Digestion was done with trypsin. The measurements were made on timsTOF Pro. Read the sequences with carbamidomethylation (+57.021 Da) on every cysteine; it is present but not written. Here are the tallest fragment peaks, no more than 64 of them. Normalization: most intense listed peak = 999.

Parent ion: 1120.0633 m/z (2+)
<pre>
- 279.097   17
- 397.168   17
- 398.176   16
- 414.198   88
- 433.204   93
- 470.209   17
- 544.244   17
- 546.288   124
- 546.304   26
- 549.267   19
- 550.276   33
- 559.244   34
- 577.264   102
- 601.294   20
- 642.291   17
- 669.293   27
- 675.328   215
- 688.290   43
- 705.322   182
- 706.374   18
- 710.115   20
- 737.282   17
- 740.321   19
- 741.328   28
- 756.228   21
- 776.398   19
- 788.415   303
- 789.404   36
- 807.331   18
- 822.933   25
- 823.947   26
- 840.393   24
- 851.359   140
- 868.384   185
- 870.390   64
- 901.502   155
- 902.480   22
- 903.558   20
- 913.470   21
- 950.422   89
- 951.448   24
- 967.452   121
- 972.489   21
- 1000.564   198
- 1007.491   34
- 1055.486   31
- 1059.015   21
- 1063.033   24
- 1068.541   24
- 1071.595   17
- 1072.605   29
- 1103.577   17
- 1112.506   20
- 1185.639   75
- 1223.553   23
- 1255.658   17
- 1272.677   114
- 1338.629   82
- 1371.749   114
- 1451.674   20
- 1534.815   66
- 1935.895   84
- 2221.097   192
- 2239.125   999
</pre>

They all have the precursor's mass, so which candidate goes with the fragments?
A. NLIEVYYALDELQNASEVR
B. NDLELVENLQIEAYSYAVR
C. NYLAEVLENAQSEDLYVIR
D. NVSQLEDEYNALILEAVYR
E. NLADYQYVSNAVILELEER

E: NLADYQYVSNAVILELEER. Match counts for b and y ions: 1 for A, 1 for B, 1 for C, 1 for D and 19 for E.

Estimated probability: 0.99
Marked peaks: 279.097 is int(DY), 397.168 is b4-NH3, 414.198 is b4, 433.204 is y3, 546.288 is y4, 549.267 is a5, 577.264 is b5, 675.328 is y5, 688.290 is b6-NH3, 705.322 is b6, 788.415 is y6, 822.933 is y14-H2O++, 840.393 is a7, 851.359 is b7-NH3, 868.384 is b7, 901.502 is y7, 913.470 is y15++, 950.422 is b8-NH3, 967.452 is b8, 1000.564 is y8, 1063.033 is y18++, 1071.595 is y9, 1185.639 is y10, 1255.658 is y11-NH3, 1272.677 is y11, 1338.629 is b12, 1371.749 is y12, 1534.815 is y13, 2239.125 is p